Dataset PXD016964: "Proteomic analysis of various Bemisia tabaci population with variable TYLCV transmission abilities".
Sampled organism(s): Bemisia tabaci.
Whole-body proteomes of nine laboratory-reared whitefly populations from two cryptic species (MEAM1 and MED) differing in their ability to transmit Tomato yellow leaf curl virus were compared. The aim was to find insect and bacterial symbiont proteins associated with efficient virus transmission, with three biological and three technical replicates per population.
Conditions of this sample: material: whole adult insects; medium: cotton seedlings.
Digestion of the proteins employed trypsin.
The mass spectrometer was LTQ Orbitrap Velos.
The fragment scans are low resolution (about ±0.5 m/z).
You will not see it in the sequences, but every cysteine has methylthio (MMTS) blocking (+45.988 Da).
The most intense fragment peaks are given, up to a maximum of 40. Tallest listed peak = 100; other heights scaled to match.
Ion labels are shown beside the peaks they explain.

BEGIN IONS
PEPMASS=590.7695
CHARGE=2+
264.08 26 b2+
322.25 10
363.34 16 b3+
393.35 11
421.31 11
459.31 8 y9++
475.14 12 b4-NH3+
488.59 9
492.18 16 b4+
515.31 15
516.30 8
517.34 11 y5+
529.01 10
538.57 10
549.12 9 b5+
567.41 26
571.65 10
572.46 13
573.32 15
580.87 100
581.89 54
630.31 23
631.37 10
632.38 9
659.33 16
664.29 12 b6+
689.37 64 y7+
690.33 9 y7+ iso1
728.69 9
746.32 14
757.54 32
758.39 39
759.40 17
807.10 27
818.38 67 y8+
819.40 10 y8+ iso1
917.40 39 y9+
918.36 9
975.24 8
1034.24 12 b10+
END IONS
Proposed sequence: CNVEGDGTLVK [99%]
Mods: only the fixed ones | Elemental formula: C47H81N13O18S2 | Monoisotopic mass: 1179.5264 Da | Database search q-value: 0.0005 | Protein: Circadian clock-controlled protein (BEMITA_LOCUS5118, A0A9P0A9L7) | Protein positions: 165-175 | Species: Bemisia tabaci | Observed mass: 1179.524 Da | Stretches of unproven order: C1-N2, G7-V10